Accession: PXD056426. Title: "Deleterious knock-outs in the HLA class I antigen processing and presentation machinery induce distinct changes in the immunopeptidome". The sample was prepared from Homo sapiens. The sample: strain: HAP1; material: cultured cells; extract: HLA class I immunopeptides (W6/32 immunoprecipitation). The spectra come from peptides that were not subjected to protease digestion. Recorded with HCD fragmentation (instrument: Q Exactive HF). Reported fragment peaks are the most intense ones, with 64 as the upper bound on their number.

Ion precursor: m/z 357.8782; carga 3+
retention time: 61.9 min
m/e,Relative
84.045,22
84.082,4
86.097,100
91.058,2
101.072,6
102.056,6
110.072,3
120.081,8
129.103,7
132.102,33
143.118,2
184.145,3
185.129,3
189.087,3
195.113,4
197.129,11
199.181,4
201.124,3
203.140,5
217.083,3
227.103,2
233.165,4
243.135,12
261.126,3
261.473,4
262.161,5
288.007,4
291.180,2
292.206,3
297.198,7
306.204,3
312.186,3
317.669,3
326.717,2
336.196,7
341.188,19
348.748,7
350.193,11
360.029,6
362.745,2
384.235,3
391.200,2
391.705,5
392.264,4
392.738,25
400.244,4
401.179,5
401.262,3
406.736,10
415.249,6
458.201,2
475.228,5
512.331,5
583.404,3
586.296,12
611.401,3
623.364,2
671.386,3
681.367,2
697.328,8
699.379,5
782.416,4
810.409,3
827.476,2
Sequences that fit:
1. REDGKIIQL (prob. 0.80)
2. TGRAEALIQL (prob. 0.20)
Measured neutral mass: 1070.613 Da
Fragment matches (first sequence):
m/z 86.097: L/I immonium
m/z 132.102: y1
m/z 84.045: E-H2O immonium
m/z 341.188: b6-H2O++
m/z 243.135: y2-NH3
m/z 586.296: b5
m/z 350.193: b6++
m/z 406.736: b7++
m/z 102.056: E immonium
m/z 101.072: Q immonium
m/z 401.179: b3
m/z 699.379: b6
m/z 84.082: K-NH3 immonium
m/z 671.386: a6
m/z 681.367: b6-H2O
m/z 458.201: b4